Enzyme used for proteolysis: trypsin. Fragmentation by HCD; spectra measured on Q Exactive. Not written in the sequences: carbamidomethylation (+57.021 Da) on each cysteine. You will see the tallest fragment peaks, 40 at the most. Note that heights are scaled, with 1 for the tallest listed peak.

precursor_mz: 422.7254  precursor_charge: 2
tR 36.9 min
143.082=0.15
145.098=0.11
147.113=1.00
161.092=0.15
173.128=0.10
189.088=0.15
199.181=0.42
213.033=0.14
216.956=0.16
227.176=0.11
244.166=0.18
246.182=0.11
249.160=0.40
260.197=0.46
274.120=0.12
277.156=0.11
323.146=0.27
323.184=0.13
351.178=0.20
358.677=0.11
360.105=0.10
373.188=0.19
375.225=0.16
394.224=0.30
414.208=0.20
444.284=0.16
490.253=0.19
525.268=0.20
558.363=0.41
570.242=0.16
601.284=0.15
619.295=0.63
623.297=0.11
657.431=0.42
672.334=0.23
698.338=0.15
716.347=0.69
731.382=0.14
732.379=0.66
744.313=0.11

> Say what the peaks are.
- y1, 147.113
- y3, 375.225
- y4, 490.253
- y5, 619.295
- y6, 716.347
- y6 2+, 358.677
- b6, 698.338
- y5-H2O, 601.284
- p-NH3 2+, 414.208
- internal-PEDLD, 570.242

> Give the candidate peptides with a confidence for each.
KPEDLDK (confidence 99%)

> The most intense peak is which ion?
The identity of the m/z 147.113 peak is y1: the last residue (K), charge 1+.